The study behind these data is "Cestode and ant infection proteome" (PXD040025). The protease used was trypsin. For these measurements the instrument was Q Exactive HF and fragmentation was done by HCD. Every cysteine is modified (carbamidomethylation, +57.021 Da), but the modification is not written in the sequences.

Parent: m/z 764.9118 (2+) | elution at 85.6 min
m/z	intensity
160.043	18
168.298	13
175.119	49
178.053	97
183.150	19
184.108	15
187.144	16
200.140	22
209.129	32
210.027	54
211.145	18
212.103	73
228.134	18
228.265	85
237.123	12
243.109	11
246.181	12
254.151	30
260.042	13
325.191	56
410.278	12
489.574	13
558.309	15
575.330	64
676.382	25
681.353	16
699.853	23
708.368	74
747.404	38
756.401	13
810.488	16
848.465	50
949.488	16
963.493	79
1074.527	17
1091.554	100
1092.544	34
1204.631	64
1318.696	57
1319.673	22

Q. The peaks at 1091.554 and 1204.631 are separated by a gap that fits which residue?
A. It works out to 113.077, which fits leucine or isoleucine (L/I) (residue mass 113.084).

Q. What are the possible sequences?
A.
1. IPNLQDTATPFGVR [very strong, 99%]

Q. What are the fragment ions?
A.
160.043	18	?
168.298	13	?
175.119	49	y1
178.053	97	?
183.150	19	a2
184.108	15	PN-CO internal
187.144	16	?
200.140	22	NL-CO internal
209.129	32	?
210.027	54	?
211.145	18	b2
212.103	73	PN internal
228.134	18	NL internal
228.265	85	?
237.123	12	?
243.109	11	?
246.181	12	?
254.151	30	?
260.042	13	?
325.191	56	b3
410.278	12	?
489.574	13	?
558.309	15	y5-NH3
575.330	64	y5
676.382	25	y6
681.353	16	b6
699.853	23	y13-NH3(2+)
708.368	74	y13(2+)
747.404	38	y7
756.401	13	precursor-NH3(2+)
810.488	16	?
848.465	50	y8
949.488	16	?
963.493	79	y9
1074.527	17	y10-NH3
1091.554	100	y10
1092.544	34	?
1204.631	64	y11
1318.696	57	y12
1319.673	22	?